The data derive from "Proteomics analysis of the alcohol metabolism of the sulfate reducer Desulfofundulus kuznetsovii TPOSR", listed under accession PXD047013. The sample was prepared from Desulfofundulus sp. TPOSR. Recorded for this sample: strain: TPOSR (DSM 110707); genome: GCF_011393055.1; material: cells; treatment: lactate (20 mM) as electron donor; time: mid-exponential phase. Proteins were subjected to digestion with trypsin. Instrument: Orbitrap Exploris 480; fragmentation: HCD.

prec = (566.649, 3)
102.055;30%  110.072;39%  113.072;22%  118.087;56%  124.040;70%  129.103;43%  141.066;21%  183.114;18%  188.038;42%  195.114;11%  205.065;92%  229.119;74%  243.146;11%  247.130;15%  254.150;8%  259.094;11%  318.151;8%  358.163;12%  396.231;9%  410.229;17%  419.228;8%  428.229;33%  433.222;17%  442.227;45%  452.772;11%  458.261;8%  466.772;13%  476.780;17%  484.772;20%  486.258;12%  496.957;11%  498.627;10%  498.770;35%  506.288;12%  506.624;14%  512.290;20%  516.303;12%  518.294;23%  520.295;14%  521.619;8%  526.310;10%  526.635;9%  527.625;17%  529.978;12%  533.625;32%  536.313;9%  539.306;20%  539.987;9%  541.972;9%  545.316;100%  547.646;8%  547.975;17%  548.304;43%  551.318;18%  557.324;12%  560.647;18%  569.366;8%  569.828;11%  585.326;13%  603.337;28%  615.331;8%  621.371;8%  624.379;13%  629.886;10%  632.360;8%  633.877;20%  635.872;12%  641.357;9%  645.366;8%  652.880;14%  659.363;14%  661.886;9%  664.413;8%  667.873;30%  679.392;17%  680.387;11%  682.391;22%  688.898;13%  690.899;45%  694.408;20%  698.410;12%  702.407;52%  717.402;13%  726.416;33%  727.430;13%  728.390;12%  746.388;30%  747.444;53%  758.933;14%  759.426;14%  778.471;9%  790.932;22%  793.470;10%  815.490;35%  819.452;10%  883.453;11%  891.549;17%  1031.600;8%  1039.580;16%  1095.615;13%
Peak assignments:
* 545.316 = prec-CH4SO³⁺
* 205.065 = b2
* 229.119 = y2-H2O
* 118.087 = y1
* 747.444 = y13²⁺
* 702.407 = y6
* 690.899 = y12²⁺
* 442.227 = b8²⁺
* 548.304 = b10²⁺
* 110.072 = Imm-H
* 498.770 = b9²⁺
* 815.490 = y7
* 726.416 = b13²⁺
* 102.055 = Imm-E
* 746.388 = b7
* 603.337 = y5
* 682.391 = y12-NH3²⁺
* 790.932 = b14²⁺
* 141.066 = b2-CH4SO
* 633.877 = y11²⁺
* 539.306 = b10-H2O²⁺
* 560.647 = prec-H2O³⁺
* 433.222 = b8-H2O²⁺
* 476.780 = y8²⁺
* 1039.580 = y9
* 247.130 = y2
* 520.295 = y9²⁺
* 659.363 = b6
* 652.880 = b12-H2O²⁺
* 717.402 = b13-H2O²⁺
* 585.326 = y5-H2O
* 1095.615 = b10
* 358.163 = y3-H2O
* 486.258 = KVEE internal
* 259.094 = EE internal
* 243.146 = NK internal
* 569.828 = y10²⁺
* 883.453 = b8
* 498.627 = y13³⁺
* 819.452 = b8-CH4SO
* 661.886 = b12²⁺
* 1031.600 = b10-CH4SO
* 318.151 = b3
* 254.150 = b3-CH4SO
* 547.646 = y14³⁺
Best hit: GM[Oxidation]INKVSHLVKVEEV [99%]
Modifications: oxidation on M2; Formula: C74H128N20O23S; Calculated mass: 1696.9182 Da; Cleavages seen: 13 of 14; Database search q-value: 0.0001; Protein match: Large ribosomal subunit protein uL30 (rpmD, A0A1M6G9H4); Precursor neutral mass: 1696.925 Da